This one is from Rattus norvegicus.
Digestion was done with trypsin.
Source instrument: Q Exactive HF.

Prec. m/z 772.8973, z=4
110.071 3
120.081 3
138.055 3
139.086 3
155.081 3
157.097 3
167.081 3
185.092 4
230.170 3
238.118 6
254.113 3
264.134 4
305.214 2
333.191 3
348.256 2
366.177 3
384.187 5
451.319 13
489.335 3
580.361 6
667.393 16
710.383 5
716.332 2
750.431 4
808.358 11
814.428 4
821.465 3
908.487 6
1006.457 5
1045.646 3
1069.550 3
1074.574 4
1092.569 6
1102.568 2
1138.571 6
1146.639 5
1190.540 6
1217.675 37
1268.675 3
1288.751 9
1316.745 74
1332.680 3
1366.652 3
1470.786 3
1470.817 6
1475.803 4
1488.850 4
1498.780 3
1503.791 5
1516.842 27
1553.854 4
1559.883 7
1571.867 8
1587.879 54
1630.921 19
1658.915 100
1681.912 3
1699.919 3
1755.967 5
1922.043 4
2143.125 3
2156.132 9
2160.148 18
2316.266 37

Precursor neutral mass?
Result 3087.560 Da; calc: (m/z − 1.00728) × 4.

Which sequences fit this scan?
1) [TMTpro]-ALLTWRPTSGEAAPPS[Phospho]PSAM[Oxidation]SEK[TMTpro] (98%)

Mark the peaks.
y1 at 451.319, y2 at 580.361, y3 at 667.393, y4 at 814.428, y7 at 1069.550, b2 at 489.335, b6 at 1045.646, b11 at 1516.842, b12 at 1587.879, b13 at 1658.915, b14 at 1755.967, y4-64 at 750.431, y5-64 at 821.465, y8-98 at 1138.571, y10-98 at 1332.680, y10-64 at 1366.652, b16-98 at 1922.043, a1 at 348.256, a11 at 1488.850, a12 at 1559.883, a13 at 1630.921, PS-28 internal at 157.097, PS-18 internal at 167.081, PS internal at 185.092, cleaved tag at 305.214